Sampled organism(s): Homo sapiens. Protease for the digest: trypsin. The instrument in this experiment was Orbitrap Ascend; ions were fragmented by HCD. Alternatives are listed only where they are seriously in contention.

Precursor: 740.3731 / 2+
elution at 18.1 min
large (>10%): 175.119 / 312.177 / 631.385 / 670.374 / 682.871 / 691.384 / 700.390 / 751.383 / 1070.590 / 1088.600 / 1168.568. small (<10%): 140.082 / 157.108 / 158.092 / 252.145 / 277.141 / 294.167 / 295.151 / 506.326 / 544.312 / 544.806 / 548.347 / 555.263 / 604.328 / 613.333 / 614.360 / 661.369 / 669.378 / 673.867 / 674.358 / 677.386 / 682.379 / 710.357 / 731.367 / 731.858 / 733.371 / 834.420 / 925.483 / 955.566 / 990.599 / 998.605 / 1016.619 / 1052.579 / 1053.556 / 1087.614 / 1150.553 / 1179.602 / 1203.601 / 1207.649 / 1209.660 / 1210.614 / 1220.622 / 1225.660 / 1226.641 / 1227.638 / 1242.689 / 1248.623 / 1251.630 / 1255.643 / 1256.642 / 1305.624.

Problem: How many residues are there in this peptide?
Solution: Residue count: 9.

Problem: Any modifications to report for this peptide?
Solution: Yes. What should be reported: a TMTpro tag on the N-terminus and phosphorylation on T3.

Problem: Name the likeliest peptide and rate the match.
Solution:
- (tmtpro)-SRT(ph)PVQDHR	99%

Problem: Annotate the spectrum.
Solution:
y1-H2O	157.108
y1-NH3	158.092
y1	175.119
y2-H2O	294.167
y2-NH3	295.151
y2	312.177
b2	548.347
y4	555.263
b8-H3PO4^2	604.328
b3-H3PO4	631.385
prec-H3PO4^2	691.384
prec-H2O^2	731.367
prec-NH3^2	731.858
y6-H2O	733.371
y6	751.383
y7-H3PO4	834.420
b5	925.483
b6-H3PO4	955.566
b7-H3PO4	1070.590
b7-H2O	1150.553
b7	1168.568
b8-H3PO4	1207.649
b8	1305.624